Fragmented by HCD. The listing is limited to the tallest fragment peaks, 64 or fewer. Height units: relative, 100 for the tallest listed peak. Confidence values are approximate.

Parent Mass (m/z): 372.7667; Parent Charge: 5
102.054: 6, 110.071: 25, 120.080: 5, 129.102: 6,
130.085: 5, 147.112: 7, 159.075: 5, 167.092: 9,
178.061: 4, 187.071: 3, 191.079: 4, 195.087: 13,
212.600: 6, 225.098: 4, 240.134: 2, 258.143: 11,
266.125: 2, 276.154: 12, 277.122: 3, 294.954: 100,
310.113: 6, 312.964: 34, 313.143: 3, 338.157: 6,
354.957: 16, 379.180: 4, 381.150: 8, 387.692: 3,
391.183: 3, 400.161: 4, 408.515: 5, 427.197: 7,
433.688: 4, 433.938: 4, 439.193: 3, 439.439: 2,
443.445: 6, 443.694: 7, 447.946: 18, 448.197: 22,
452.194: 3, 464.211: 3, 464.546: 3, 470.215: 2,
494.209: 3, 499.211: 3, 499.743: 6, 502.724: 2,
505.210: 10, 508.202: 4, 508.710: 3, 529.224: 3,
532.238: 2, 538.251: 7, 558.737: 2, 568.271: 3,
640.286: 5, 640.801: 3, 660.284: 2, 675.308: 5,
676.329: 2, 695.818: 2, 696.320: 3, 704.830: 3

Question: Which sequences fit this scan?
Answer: {"AGHDAEGSHSHVHFDEK": "confident, 99%"}

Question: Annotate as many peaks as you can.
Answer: 102.054 = imm E, 110.071 = imm H, 120.080 = imm F, 129.102 = y1-H2O, 130.085 = y1-NH3, 147.112 = y1, 191.079 = b4++, 258.143 = y2-H2O, 266.125 = b3, 276.154 = y2, 310.113 = int. GHD, 338.157 = y5++, 379.180 = y9+++, 381.150 = b4, 387.692 = y6++, 391.183 = y3, 400.161 = int. HFD, 427.197 = y11+++, 452.194 = b5, 470.215 = y12+++, 499.743 = y8++, 532.238 = y14+++, 538.251 = y4, 568.271 = y9++, 640.286 = y11++, 675.308 = y5, 695.818 = y12-H2O++, 696.320 = y12-H2O++ isotope

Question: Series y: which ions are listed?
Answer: y1, y2, y3, y4, y5, y6, y8, y9, y11, y12 and y14.

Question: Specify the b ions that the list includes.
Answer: b3, b4 and b5.